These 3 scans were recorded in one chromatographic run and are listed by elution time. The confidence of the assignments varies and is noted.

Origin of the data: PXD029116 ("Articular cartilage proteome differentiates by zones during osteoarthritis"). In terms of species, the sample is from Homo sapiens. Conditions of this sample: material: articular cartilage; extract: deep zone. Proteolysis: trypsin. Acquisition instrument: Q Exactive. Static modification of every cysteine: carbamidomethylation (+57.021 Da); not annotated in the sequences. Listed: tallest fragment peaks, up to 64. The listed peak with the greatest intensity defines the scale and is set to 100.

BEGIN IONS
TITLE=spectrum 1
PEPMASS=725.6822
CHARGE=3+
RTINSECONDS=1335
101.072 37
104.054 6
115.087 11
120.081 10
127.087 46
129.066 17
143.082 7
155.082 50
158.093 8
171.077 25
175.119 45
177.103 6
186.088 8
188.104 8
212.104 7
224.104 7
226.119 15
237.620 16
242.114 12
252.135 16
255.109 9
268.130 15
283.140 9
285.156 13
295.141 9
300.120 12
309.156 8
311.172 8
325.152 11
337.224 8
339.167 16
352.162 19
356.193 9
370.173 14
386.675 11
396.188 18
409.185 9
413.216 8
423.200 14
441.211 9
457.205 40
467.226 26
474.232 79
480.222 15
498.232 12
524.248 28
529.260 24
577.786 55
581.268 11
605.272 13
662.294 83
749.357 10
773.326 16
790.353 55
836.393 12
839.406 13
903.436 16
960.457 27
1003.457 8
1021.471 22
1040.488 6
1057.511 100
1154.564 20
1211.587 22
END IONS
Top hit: GASGPAGPP[Oxidation]GAQGPPGLQGMP[Oxidation]GER [leaning, 65%]
Fragment matches:
175.119 → y1
474.232 → y4
237.620 → y4++
605.272 → y5
662.294 → y6
790.353 → y7
903.436 → y8
960.457 → y9
1057.511 → y10
529.260 → y10++
1154.564 → y11
577.786 → y11++
1211.587 → y12
839.406 → y17++
129.066 → b2
370.173 → b5
441.211 → b6
498.232 → b7
836.393 → b11
1021.471 → b13
158.093 → y1-NH3
457.205 → y4-NH3
773.326 → y7-NH3
386.675 → y7-H2O++
1040.488 → y10-NH3
255.109 → b4-H2O
352.162 → b5-H2O
423.200 → b6-H2O
480.222 → b7-H2O
1003.457 → b13-H2O
101.072 → a2
188.104 → a3
413.216 → a6
127.087 → int. GP-CO
143.082 → int. P[Oxidation]G-CO
155.082 → int. GP
171.077 → int. P[Oxidation]G
186.088 → int. QG
224.104 → int. SGP-H2O
226.119 → int. GPA
242.114 → int. SGP
252.135 → int. GPP
268.130 → int. GPP[Oxidation]
283.140 → int. QGP
300.120 → int. P[Oxidation]GE
309.156 → int. GPPG
325.152 → int. GPP[Oxidation]G
339.167 → int. AGPP[Oxidation]
356.193 → int. GLQG
467.226 → int. PP[Oxidation]GAQ
524.248 → int. PP[Oxidation]GAQG
104.054 → imm. M

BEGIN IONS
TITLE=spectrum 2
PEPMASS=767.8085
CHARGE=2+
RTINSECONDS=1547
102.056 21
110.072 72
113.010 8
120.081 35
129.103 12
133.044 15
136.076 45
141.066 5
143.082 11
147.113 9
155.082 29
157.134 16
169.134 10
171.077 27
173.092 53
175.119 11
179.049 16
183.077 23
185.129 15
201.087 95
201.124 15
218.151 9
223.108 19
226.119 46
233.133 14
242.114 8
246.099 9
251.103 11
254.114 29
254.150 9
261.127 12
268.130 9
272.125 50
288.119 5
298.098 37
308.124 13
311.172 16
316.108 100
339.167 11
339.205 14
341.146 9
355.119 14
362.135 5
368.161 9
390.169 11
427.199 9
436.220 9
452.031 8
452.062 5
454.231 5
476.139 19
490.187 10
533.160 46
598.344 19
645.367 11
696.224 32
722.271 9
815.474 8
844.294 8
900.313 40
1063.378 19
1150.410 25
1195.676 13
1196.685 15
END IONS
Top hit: EAALSYGFYGCHC [confident, 99%]
Fragment matches:
179.049 → y1
316.108 → y2
476.139 → y3
533.160 → y4
696.224 → y5
900.313 → y7
1063.378 → y8
1150.410 → y9
201.087 → b2
272.125 → b3
298.098 → y2-H2O
183.077 → b2-H2O
254.114 → b3-H2O
454.231 → b5-H2O
102.056 → a1
173.092 → a2
143.082 → int. AA
157.134 → int. AL-CO
185.129 → int. AL
201.124 → int. LS
223.108 → int. SY-CO
251.103 → int. SY
308.124 → int. SYG
355.119 → int. GCH
368.161 → int. YGF
110.072 → imm. H
120.081 → imm. F
133.044 → imm. C(cam)
136.076 → imm. Y

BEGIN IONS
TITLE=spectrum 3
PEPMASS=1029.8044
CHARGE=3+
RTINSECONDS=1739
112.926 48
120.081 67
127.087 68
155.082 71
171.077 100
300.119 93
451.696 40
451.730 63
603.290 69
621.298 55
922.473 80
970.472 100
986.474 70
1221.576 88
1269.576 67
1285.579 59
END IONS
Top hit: unknown